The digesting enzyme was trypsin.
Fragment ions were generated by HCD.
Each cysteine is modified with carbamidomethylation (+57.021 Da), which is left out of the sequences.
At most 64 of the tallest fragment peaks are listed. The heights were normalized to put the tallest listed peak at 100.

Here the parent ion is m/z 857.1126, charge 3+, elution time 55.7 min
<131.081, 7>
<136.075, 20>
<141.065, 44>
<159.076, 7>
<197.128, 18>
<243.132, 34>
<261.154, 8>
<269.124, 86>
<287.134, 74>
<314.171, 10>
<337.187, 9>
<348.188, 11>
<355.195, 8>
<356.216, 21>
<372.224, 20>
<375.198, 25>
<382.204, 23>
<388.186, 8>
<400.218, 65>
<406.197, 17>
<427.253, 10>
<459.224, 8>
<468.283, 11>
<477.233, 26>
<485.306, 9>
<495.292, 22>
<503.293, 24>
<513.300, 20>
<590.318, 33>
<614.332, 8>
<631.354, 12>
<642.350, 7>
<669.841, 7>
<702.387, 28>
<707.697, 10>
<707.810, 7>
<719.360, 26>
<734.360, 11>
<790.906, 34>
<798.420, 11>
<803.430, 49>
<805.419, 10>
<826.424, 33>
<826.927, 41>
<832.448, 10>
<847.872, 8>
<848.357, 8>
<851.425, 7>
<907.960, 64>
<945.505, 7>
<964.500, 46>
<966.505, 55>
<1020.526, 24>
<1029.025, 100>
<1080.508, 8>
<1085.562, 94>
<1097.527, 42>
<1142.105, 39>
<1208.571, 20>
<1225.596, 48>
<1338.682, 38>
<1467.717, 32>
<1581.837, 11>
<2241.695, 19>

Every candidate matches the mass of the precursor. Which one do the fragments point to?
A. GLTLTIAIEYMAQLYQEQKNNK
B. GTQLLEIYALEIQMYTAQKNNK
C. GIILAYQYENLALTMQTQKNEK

Option B.

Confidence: secure
Annotation: 131.081: y2²⁺, 136.075: immonium Y, 141.065: b2-H2O, 159.076: b2, 243.132: int LE, 261.154: y2, 269.124: b3-H2O, 287.134: b3, 314.171: int ALE, 348.188: int IYA, 356.216: int LLE, 372.224: a4, 375.198: y3, 382.204: b4-H2O, 388.186: int EIY-H2O, 400.218: b4, 406.197: int EIY, 427.253: int ALEI, 477.233: int EIYA, 485.306: a5, 495.292: b5-H2O, 503.293: y4, 513.300: b5, 614.332: y5-NH3, 631.354: y5, 642.350: b6, 669.841: y11²⁺, 702.387: y6, 734.360: y12²⁺, 790.906: y13²⁺, 803.430: y7, 826.424: y14²⁺, 826.927: y14²⁺ M+1, 907.960: y15²⁺, 964.500: y16²⁺, 966.505: y8, 1029.025: y17²⁺, 1080.508: y9-NH3, 1085.562: y18²⁺, 1097.527: y9, 1142.105: y19²⁺, 1208.571: y10-NH3, 1225.596: y10, 1338.682: y11, 1467.717: y12